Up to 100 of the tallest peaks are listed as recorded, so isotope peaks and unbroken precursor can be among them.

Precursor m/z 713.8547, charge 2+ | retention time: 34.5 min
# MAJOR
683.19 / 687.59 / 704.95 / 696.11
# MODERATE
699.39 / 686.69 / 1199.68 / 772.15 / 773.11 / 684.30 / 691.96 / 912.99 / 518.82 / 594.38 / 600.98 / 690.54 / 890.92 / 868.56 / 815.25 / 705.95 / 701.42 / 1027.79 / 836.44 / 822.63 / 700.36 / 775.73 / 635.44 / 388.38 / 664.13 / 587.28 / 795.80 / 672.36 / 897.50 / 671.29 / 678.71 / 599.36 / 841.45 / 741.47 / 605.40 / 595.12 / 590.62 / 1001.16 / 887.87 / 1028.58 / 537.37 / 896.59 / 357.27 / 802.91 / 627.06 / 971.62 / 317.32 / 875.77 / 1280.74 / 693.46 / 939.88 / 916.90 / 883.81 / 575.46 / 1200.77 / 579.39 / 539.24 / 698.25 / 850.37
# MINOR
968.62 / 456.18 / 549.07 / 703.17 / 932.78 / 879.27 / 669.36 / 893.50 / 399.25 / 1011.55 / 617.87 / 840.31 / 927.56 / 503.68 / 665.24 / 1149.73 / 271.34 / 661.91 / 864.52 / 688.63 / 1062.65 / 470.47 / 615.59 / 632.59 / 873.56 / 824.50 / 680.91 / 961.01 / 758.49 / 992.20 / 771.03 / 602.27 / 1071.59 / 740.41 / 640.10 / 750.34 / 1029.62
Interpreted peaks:
- 537.37: y5+
- 594.38: y6+ +G
- 741.47: y7+ +F
- 971.62: y9+ +MV
- 1199.68: y11+ +EV
- 357.27: b3+ +NIE
- 587.28: b5+ +VM
- 686.69: b6+ +V
- 1062.65: b10+
- 1280.74: b12+ +AF
- 873.56: b8-NH3+
- 704.95: precursor-H2O++
- 1200.77: y11+ isotope
First choice: NIEVMVFGDGAFK (prob. 99%)
Molecular formula: C65H99N15O19S
Calculated monoisotopic mass: 1425.6962 Da
Precursor error: -1.0 ppm
Share of listed intensity explained: 16%
Bond coverage: 9 of 12
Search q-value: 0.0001
Observed mass: 1425.695 Da

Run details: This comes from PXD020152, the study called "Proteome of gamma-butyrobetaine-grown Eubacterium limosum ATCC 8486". Sample species: Eubacterium limosum. Sample conditions: strain: ATCC 8486; genome: CP019962.1; material: cells; treatment: gamma-butyrobetaine as growth substrate; dose: 50 mM; medium: defined anaerobic low salt medium. Digestion was done with trypsin. Which instrument? Orbitrap Fusion. The fragment scans are low resolution (about ±0.5 m/z).